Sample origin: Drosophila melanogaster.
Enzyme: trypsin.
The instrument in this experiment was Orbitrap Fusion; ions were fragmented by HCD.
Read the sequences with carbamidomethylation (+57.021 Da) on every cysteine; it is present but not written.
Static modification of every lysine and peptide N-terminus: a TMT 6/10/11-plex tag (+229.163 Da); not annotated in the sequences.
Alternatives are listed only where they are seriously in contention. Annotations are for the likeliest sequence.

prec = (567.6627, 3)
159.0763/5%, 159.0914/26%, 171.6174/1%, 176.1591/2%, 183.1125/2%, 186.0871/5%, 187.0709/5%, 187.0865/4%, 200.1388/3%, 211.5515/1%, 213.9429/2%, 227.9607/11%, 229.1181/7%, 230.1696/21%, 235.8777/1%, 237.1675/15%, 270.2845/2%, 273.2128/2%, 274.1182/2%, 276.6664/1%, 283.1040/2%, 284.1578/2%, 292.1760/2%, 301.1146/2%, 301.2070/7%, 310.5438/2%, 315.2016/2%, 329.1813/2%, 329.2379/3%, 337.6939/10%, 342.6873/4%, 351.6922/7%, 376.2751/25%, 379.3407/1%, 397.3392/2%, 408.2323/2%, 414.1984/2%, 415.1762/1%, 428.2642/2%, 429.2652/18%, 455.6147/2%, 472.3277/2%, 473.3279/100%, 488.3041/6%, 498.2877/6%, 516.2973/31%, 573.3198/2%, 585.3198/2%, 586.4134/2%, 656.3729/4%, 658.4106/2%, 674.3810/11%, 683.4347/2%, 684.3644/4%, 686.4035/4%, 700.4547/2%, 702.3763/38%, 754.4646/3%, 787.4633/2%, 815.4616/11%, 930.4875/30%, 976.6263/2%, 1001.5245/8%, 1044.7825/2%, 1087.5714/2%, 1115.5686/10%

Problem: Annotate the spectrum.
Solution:
mz,ion
159.0763,int. DA-CO
159.0914,imm(W)
186.0871,int. AN
187.0709,int. DA
229.1181,int. LD
230.1696,intact tag
237.1675,y2++
273.2128,a1
274.1182,int. SW
301.1146,int. DAN
301.2070,b1
376.2751,y1
414.1984,int. LDAN
429.2652,b2
473.3279,y2
488.3041,a3
498.2877,b3-H2O
516.2973,b3
586.4134,y3
674.3810,a4
683.4347,y4-NH3
684.3644,b4-H2O
700.4547,y4
702.3763,b4
754.4646,y5-NH3
787.4633,a5
815.4616,b5
930.4875,b6
1001.5245,b7
1087.5714,a8
1115.5686,b8

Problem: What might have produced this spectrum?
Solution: AQSWLDANLPK, almost certain